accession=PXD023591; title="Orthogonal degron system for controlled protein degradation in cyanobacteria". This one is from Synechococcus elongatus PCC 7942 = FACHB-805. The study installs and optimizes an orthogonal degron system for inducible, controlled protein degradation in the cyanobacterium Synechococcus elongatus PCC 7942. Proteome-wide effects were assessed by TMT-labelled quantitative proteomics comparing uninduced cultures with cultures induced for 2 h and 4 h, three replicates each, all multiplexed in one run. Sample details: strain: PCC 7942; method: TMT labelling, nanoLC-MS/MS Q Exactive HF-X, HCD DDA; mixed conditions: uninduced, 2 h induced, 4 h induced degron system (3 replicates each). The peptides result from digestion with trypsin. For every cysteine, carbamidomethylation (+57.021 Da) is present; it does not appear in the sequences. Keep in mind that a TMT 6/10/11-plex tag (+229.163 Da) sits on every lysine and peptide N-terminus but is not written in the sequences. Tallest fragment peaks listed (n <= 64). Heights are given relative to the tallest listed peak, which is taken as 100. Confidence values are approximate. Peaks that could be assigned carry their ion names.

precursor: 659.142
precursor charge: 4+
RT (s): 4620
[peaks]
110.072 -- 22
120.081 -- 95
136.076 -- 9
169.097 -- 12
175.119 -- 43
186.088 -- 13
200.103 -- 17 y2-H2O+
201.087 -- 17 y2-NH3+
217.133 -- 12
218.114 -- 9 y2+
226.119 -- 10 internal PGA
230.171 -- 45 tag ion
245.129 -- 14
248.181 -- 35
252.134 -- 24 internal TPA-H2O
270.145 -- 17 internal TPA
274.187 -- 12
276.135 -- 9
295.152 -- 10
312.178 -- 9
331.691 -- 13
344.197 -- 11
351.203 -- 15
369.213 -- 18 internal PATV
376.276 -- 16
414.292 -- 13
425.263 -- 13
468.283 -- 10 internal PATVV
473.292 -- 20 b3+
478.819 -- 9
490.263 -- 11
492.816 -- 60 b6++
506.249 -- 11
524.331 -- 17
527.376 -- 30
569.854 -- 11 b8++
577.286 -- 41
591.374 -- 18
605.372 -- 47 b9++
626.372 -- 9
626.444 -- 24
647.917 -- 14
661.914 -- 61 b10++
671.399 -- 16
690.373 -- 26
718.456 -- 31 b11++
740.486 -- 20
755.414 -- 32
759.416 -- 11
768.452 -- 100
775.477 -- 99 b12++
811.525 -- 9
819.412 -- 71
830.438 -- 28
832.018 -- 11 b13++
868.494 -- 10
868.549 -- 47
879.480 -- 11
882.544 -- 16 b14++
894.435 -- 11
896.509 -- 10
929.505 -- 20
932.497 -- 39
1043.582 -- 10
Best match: GSVPGKPGALLNITPATVVGQQA [high]
Formula: C112[13C]8H203N29[15N]2O34 | Intensity explained: 34% | Backbone bonds with an ion: 10 of 22 | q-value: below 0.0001 | Neutral mass: 2632.539 Da | Order not shown by the fragments: G1-V3, P4-K6, P7-G8, P15-Q21, Q22-A23
Likely also present: EM[+15.9949]AIELFQPFVIHR, charge 3, m/z 659.03; its peaks: y1+ 175.119 | y2+ 312.178 | y3+ 425.263 | b2+ 506.249 | y4+ 524.331 | b3+ 577.286 | y5+ 671.399 | b4+ 690.373 | y6+ 768.452 | b5+ 819.412 | y7+ 896.509 | b6+ 932.497 | y8+ 1043.582